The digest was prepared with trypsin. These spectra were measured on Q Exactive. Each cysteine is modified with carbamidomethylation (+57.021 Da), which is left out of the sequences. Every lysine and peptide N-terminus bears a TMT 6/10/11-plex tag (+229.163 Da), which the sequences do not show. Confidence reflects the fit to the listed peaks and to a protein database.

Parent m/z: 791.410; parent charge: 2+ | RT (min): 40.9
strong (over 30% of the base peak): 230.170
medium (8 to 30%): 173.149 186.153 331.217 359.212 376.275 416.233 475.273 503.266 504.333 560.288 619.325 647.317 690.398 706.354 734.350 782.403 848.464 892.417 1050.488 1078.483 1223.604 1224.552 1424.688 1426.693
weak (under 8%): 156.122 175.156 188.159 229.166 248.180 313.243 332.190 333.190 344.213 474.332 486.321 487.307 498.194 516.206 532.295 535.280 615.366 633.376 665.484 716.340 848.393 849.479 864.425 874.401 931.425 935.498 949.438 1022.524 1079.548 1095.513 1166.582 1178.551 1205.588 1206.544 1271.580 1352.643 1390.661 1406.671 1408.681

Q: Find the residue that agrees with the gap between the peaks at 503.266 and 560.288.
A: It works out to 57.022, which fits glycine (G) (residue mass 57.021).

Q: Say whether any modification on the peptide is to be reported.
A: Negative.

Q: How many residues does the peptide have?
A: A total of 12 residues.

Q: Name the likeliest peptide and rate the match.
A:
1) EGSGSSGTGEQK, probability 99%

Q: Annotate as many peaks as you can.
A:
230.170: tag ion
331.217: a1
359.212: b1
376.275: y1
416.233: b2
475.273: a3
486.321: y2-H2O
487.307: y2-NH3
503.266: b3
504.333: y2
532.295: a4
560.288: b4
615.366: y3-H2O
619.325: a5
633.376: y3
647.317: b5
690.398: y4
706.354: a6
716.340: b6-H2O
734.350: b6
782.403: prec-H2O^2
848.464: y6
864.425: a8
874.401: b8-H2O
892.417: b8
931.425: b9-H2O
935.498: y7
949.438: b9
1022.524: y8
1050.488: a10
1078.483: b10
1079.548: y9
1166.582: y10
1178.551: a11
1205.588: y11-H2O
1206.544: b11
1223.604: y11

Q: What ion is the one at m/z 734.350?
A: The annotation at m/z 734.350 is b6, which stands for the first 6 residues (EGSGSS), charge 1+.

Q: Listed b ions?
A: b1, b2, b3, b4, b5, b6, b8, b9, b10 and b11.

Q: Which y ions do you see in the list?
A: y1, y2, y3, y4, y6, y7, y8, y9, y10 and y11.

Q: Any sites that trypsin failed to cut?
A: Missed cleavages: none.